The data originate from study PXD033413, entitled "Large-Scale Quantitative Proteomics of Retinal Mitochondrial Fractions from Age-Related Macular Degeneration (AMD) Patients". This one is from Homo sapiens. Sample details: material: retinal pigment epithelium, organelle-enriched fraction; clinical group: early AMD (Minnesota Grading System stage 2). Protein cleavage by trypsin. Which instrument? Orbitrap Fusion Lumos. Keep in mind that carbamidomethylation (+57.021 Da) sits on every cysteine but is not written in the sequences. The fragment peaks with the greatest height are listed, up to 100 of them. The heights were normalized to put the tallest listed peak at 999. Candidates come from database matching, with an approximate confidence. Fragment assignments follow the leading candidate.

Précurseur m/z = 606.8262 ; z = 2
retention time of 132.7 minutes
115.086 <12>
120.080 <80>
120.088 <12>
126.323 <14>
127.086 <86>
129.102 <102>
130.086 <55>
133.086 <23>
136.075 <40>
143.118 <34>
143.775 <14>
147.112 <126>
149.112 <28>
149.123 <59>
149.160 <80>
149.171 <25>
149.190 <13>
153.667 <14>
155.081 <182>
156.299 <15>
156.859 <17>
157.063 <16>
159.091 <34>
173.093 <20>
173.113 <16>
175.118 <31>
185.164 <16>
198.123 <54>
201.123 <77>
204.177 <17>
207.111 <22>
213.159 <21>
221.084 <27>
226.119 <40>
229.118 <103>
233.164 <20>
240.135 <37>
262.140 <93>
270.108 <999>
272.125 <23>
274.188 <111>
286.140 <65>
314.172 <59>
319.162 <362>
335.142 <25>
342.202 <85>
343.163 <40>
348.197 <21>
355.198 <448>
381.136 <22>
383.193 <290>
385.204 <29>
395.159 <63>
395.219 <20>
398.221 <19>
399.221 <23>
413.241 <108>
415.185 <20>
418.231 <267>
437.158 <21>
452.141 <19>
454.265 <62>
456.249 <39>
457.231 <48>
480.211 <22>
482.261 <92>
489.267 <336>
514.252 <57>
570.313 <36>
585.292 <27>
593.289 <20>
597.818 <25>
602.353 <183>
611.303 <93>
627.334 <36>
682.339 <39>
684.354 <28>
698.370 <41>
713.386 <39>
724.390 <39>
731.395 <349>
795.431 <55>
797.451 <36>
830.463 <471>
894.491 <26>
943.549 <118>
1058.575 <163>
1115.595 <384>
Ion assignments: 147.11 (y1 +K), 262.14 (y2 +D), 319.16 (y3 +G), 418.23 (y4 +V), 489.27 (y5 +A), 602.35 (y6 +I), 731.40 (y7 +E), 830.46 (y8 +V), 943.55 (y9 +I), 1058.58 (y10 +D), 1115.60 (y11 +G), 155.08 (b2 +PG), 270.11 (b3 +D), 383.19 (b4 +I), 482.26 (b5 +V), 611.30 (b6 +E), 724.39 (b7 +I), 795.43 (b8 +A), 894.49 (b9 +V), 129.10 (y1-H2O), 130.09 (y1-NH3), 713.39 (y7-H2O), 593.29 (b6-H2O), 127.09 (a2), 355.20 (a4), 454.27 (a5), 597.82 (precursor-H2O²⁺), 185.16 (internal IV-CO), 201.12 (internal DI-CO), 213.16 (internal IV), 229.12 (internal DI), 272.13 (internal VGD), 286.14 (internal GDI), 314.17 (internal EIA), 342.20 (internal IVE), 343.16 (internal AVGD), 413.24 (internal VEIA), 457.23 (internal DIVE)
Rank 1: PGDIVEIAVGDK
Assignment confidence: 0.99
Modifications: none
Precursor error: -1.6 ppm
Matched intensity: 80%
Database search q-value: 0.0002
Protein match: Sarcoplasmic/endoplasmic reticulum calcium ATPase 2 (ATP2A2, P16615)
Position in protein: 147-158
Organism: Homo sapiens
Neutral mass: 1211.638 Da
Termini: one end was not made by the enzyme